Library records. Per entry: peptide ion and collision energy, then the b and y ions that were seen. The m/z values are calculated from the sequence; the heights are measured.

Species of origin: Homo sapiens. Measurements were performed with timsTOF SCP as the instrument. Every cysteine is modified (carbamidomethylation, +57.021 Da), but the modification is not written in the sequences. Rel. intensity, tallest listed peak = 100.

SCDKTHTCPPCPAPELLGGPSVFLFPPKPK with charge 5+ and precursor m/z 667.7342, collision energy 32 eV
469.31 70 y4+
491.19 19 b4+
495.69 100 b8++
544.22 82 b9++
566.37 58 y5+
592.24 75 b5+
592.74 20 b10++
672.76 77 b11++
713.43 56 y6+
729.30 34 b6+
798.98 49 y15++
826.52 38 y7+
830.35 34 b7+
863.50 94 y16++
869.85 22 b15++
912.03 51 y17++
990.38 25 b8+
1072.66 42 y9+
1313.76 46 y12+

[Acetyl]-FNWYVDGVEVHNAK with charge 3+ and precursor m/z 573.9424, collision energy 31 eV
304.13 100 b2+
332.19 75 y3+
469.25 71 y4+
484.74 71 y9++
490.21 57 b3+
534.28 84 y10++
568.32 46 y5+
697.36 24 y6+
853.45 77 y8+
924.39 49 b7+
968.48 40 y9+
1067.55 9 y10+

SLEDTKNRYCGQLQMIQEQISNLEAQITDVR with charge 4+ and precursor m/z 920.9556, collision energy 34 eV
490.26 54 y4+
726.83 62 b12++
731.40 59 y6+
802.44 30 y7+
847.40 100 b14++
912.92 57 b15++
931.48 61 y8+
1158.61 41 y10+
1162.04 71 b19++
1218.59 56 b20++

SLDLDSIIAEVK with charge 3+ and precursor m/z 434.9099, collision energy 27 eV
246.18 64 y2+
316.15 100 b3+
375.22 52 y3+
446.26 60 y4+
544.26 58 b5+
559.34 96 y5+
631.29 28 b6+
672.43 40 y6+
759.46 21 y7+
874.49 31 y8+

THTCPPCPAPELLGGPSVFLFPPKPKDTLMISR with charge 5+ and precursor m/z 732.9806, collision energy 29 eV
427.67 64 b7++
511.71 100 b9++
597.24 36 b5+
765.43 55 y13++
854.33 12 b7+
895.51 28 y15++
1022.42 15 b9+

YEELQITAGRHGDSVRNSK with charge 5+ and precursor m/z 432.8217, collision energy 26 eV
234.14 94 y2+
293.11 99 b2+
422.16 19 b3+
500.25 73 y9++
504.29 79 y4+
535.24 50 b4+
603.36 56 y5+
606.81 100 y11++
642.33 62 y12++
663.30 26 b5+
690.39 60 y6+
692.86 57 y13++
805.42 71 y7+
999.50 59 y9+
1005.49 29 b9+